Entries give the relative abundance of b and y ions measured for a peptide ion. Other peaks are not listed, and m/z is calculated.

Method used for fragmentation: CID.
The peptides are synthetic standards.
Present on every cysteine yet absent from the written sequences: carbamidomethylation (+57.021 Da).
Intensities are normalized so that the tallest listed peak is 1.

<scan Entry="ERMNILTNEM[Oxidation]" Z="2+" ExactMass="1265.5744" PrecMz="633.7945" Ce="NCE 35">
<masses>286.1510 295.0958 409.1388 417.1915 486.7502 510.1864 531.2344 551.2715 569.2732 623.2705 644.3185 736.3546 757.4025 850.3975 858.4502 972.4931 981.4380 1101.5358</masses>
<heights>0.04 0.11 0.29 0.02 0.01 0.79 0.12 0.12 0.07 0.55 0.63 0.07 1.00 0.02 0.42 0.18 0.06 0.25</heights>
<assignment>"b2" "y2" "y3" "b3" "b8^2+" "y4" "b4" "b9^2+" "y9^2+" "y5" "b5" "y6" "b6" "y7" "b7" "b8" "y8" "b9"</assignment>
</scan>

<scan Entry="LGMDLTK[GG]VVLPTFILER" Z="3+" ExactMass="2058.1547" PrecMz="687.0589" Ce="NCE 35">
<masses>304.1616 417.1802 438.2529 486.7628 494.7949 530.3297 536.2970 544.3292 592.8390 593.8633 631.3120 641.3654 677.3981 714.9323 765.4235 778.4457 821.9655 873.4499 875.4985 878.5075 879.5117 943.0288 945.0319 972.5182 973.5426 988.5826 1071.5867 1087.6510 1184.6708 1186.7194</masses>
<heights>0.03 0.08 0.56 0.04 0.23 0.18 0.15 0.02 0.16 0.18 0.12 0.02 0.07 0.02 0.06 0.07 0.02 0.05 1.00 0.03 0.05 0.01 0.01 0.08 0.06 0.19 0.14 0.04 0.15 0.04</heights>
<assignment>"y2" "b4" "y7^2+" "b8^2+" "y8^2+" "y4" "b9^2+" "y9^2+" "b10^2+" "y10^2+" "b6" "b11^2+" "y5" "y11^2+" "b13^2+" "y6" "b14^2+" "b7" "y7" "b15^2+" "y14^2+" "b16^2+" "y15^2+" "b8" "y16^2+" "y8" "b9" "y9" "b10" "y10"</assignment>
</scan>

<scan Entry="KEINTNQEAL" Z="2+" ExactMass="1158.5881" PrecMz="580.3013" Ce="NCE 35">
<masses>203.1390 258.1448 332.1816 371.2289 414.7141 460.2402 479.2354 485.2718 514.7540 586.3195 675.3308 700.3624 789.3737 828.4210 902.4578 957.4636 1028.5007</masses>
<heights>0.16 0.02 0.03 0.18 0.04 0.09 0.22 0.11 1.00 0.04 0.09 0.09 0.16 0.12 0.06 0.48 0.18</heights>
<assignment>"y2" "b2" "y3" "b3" "b7^2+" "y4" "b8^2+" "b4" "b9^2+" "b5" "y6" "b6" "y7" "b7" "y8" "b8" "b9"</assignment>
</scan>

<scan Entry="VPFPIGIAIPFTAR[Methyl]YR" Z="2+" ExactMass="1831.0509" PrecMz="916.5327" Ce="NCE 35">
<masses>338.1823 344.1969 441.2496 508.2990 519.2982 554.3337 579.3362 611.3552 639.8695 680.3839 696.4115 724.4392 744.9379 747.9452 795.4763 818.4721 827.4523 829.4769 866.9985 908.5604 924.5050 1037.5891 1108.6262 1152.6815 1221.7102 1278.7317 1391.8158 1488.8685 1494.8832 1635.9370 1657.9464</masses>
<heights>0.05 0.02 0.02 0.01 0.02 0.11 0.04 0.06 0.08 0.02 0.21 0.12 1.00 0.01 0.15 0.42 0.03 0.05 0.49 0.17 0.22 0.15 0.25 0.03 0.07 0.14 0.04 0.14 0.05 0.08 0.07</heights>
<assignment>"y2" "b3" "b4" "y3" "y8^2+" "b5" "y4" "b6" "y11^2+" "y5" "y12^2+" "b7" "y13^2+" "b14^2+" "b8" "y14^2+" "y6" "b15^2+" "y15^2+" "b9" "y7" "y8" "y9" "b11" "y10" "y11" "y12" "y13" "b14" "y14" "b15"</assignment>
</scan>

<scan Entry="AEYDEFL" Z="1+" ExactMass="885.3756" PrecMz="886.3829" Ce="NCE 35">
<masses>279.1703 364.1503 408.2129 479.1772 523.2399 608.2198 686.3032 755.2883 815.3458</masses>
<heights>0.01 0.02 0.06 0.06 0.02 0.38 0.12 1.00 0.02</heights>
<assignment>"y2" "b3" "y3" "b4" "y4" "b5" "y5" "b6" "y6"</assignment>
</scan>

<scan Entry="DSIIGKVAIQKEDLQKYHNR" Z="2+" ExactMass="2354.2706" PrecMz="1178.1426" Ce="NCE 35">
<masses>426.2208 429.2344 486.2558 589.2841 614.3508 713.4192 717.3791 784.4564 786.4181 821.9366 845.4377 871.4708 897.5404 935.5183 958.5217 964.0291 1020.5711 1025.5990 1034.0653 1073.5487 1077.1132 1091.0868 1120.6292 1153.6940</masses>
<heights>0.06 0.02 0.01 0.13 0.04 0.14 0.12 0.08 0.01 0.02 0.10 0.04 0.08 0.08 0.76 0.22 0.14 0.06 0.01 0.26 0.04 0.03 1.00 0.07</heights>
<assignment>"y3" "b4" "b5" "y4" "b6" "b7" "y5" "b8" "y12^2+" "y13^2+" "y6" "y14^2+" "b9" "y15^2+" "y7" "y16^2+" "y17^2+" "b10" "b18^2+" "y8" "y18^2+" "b19^2+" "y19^2+" "b11"</assignment>
</scan>

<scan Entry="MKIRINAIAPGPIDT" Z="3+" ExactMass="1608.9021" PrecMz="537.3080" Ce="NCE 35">
<masses>235.0925 260.1427 414.2496 445.2293 470.7917 502.2508 506.3102 554.8366 583.3474 599.3035 631.8737 670.3406 675.8906 688.4158 745.9292 827.4920 940.5760 1011.6132</masses>
<heights>0.11 0.01 0.03 0.02 0.21 0.02 0.39 0.02 0.22 0.08 0.05 0.02 0.02 1.00 1.00 0.01 0.02 0.04</heights>
<assignment>"y2" "b2" "b7^2+" "y4" "b8^2+" "y5" "b9^2+" "b10^2+" "b11^2+" "y6" "b12^2+" "y7" "y13^2+" "b13^2+" "b14^2+" "b7" "b8" "b9"</assignment>
</scan>

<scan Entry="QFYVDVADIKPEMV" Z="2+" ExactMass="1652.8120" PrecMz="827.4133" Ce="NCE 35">
<masses>249.1267 276.1343 378.1693 439.1976 451.7362 475.2221 538.2660 590.3058 603.3171 608.3181 638.8323 653.2930 689.8498 716.4011 752.3614 763.3840 768.8738 902.4652 938.4254 1001.5336 1051.5095 1116.5605 1179.6045 1215.6289 1276.6572 1378.6923 1405.6998</masses>
<heights>0.02 0.02 0.03 0.11 0.01 0.45 0.07 0.02 1.00 0.03 0.12 0.16 0.03 0.40 0.21 0.02 0.17 0.49 0.17 0.17 0.54 0.35 0.18 0.12 0.03 0.16 0.03</heights>
<assignment>"y2" "b2" "y3" "b3" "y8^2+" "y4" "b4" "b10^2+" "y5" "y11^2+" "b11^2+" "b5" "y12^2+" "y6" "b6" "y13^2+" "b13^2+" "y8" "b8" "y9" "b9" "y10" "b10" "y11" "b11" "y12" "b12"</assignment>
</scan>

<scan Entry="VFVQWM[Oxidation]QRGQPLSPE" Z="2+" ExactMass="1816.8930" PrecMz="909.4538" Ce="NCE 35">
<masses>332.1452 474.2711 542.2820 546.2764 638.8164 660.3504 670.3406 672.8219 687.3428 727.3621 736.8512 743.8848 786.3854 787.4008 807.3858 835.9272 859.9196 883.4632 935.4444 1011.5218 1091.5455 1148.5670 1158.5571 1276.6255 1344.6365 1472.6951 1486.7623 1573.7944</masses>
<heights>0.13 0.01 0.46 0.01 0.07 0.03 0.03 0.03 0.03 0.04 0.05 0.12 0.06 0.42 0.03 0.04 0.18 0.09 0.01 0.03 0.08 0.03 0.04 1.00 0.03 0.01 0.26 0.35</heights>
<assignment>"y3" "b4" "y5" "b8^2+" "b10^2+" "b5" "y6" "y11^2+" "b11^2+" "y7" "y12^2+" "b12^2+" "y13^2+" "b13^2+" "b6" "b14^2+" "y14^2+" "y8" "b7" "y9" "b8" "b9" "y10" "b10" "y11" "y12" "b12" "b13"</assignment>
</scan>

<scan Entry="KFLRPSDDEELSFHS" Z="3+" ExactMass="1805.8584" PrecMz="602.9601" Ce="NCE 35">
<masses>243.1088 390.1772 422.7374 477.2092 480.2509 545.3558 590.2933 609.2935 631.7622 665.8355 709.3515 719.3359 766.3548 782.8857 839.8890 844.4676 848.3785 963.4054</masses>
<heights>0.03 0.02 0.03 0.06 0.11 0.07 0.09 0.02 0.02 0.07 0.09 0.04 0.28 0.20 1.00 0.02 0.05 0.04</heights>
<assignment>"y2" "y3" "b7^2+" "y4" "b8^2+" "b4" "y5" "b10^2+" "y11^2+" "b11^2+" "b12^2+" "y6" "y13^2+" "b13^2+" "y14^2+" "b7" "y7" "y8"</assignment>
</scan>

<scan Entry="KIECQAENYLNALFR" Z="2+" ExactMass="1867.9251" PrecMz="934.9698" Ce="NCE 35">
<masses>322.1874 371.2289 435.2714 506.3085 531.2595 568.7557 620.3515 625.2977 659.3181 669.8437 717.8377 730.3552 733.4355 749.8590 814.3803 859.3978 870.9223 896.4988 973.4407 1010.5418 1136.5040 1139.5844 1210.6215 1249.5881 1338.6801 1363.6311 1434.6682 1498.7107 1547.7522 1627.7533 1694.8207 1740.8374</masses>
<heights>0.12 0.08 0.18 0.26 0.05 0.01 0.57 0.02 0.05 0.01 0.07 0.13 0.57 0.06 0.03 0.27 0.06 0.55 0.12 0.89 0.16 0.87 1.00 0.22 0.34 0.13 0.12 0.54 0.12 0.43 0.11 0.10</heights>
<assignment>"y2" "b3" "y3" "y4" "b4" "b9^2+" "y5" "b10^2+" "b5" "y11^2+" "b12^2+" "b6" "y6" "y12^2+" "y13^2+" "b7" "y14^2+" "y7" "b8" "y8" "b9" "y9" "y10" "b10" "y11" "b11" "b12" "y12" "b13" "y13" "b14" "y14"</assignment>
</scan>

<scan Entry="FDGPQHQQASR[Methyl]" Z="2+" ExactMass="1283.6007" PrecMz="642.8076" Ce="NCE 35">
<masses>276.1666 347.2037 370.6935 417.1768 434.7228 475.2623 483.2492 511.7599 545.2354 548.7440 569.2734 603.3209 682.2944 740.3798 810.3529 868.4384 938.4115 1009.4486 1022.5126</masses>
<heights>0.02 0.02 0.03 0.01 0.02 0.05 0.04 1.00 0.02 0.03 0.03 0.21 0.07 0.12 0.02 0.02 0.02 0.02 0.02</heights>
<assignment>"y2" "y3" "y6^2+" "b4" "y7^2+" "y4" "y8^2+" "y9^2+" "b5" "b10^2+" "y10^2+" "y5" "b6" "y6" "b7" "y7" "b8" "b9" "y9"</assignment>
</scan>

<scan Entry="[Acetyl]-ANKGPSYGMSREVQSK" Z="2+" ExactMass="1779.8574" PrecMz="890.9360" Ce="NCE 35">
<masses>356.1928 362.2034 413.2143 461.2718 474.7158 510.2671 511.2584 518.2318 590.3144 592.7900 596.2824 597.2991 636.3061 660.8037 684.8325 710.3379 713.3432 746.4155 760.3624 774.3672 777.3907 817.3839 833.4476 834.4121 948.4244 964.4880 1021.5095 1184.5729 1191.5575 1271.6049 1320.6001 1368.6576 1419.6686 1425.6791 1547.7271 1553.7740</masses>
<heights>0.04 0.07 0.15 0.09 0.02 0.02 0.01 0.01 0.06 0.04 0.03 0.03 0.03 0.08 0.06 0.03 0.90 0.07 0.07 0.28 0.57 0.27 0.21 0.47 0.01 0.10 0.64 0.20 0.09 0.08 0.17 0.77 0.29 1.00 0.07 0.02</heights>
<assignment>"b3" "y3" "b4" "y4" "b9^2+" "b5" "y9^2+" "b10^2+" "y5" "y10^2+" "b11^2+" "b6" "y11^2+" "b12^2+" "y12^2+" "b13^2+" "y13^2+" "y6" "b7" "b14^2+" "y14^2+" "b8" "y7" "y15^2+" "b9" "y8" "y9" "y10" "b11" "y11" "b12" "y12" "b13" "y13" "b14" "y14"</assignment>
</scan>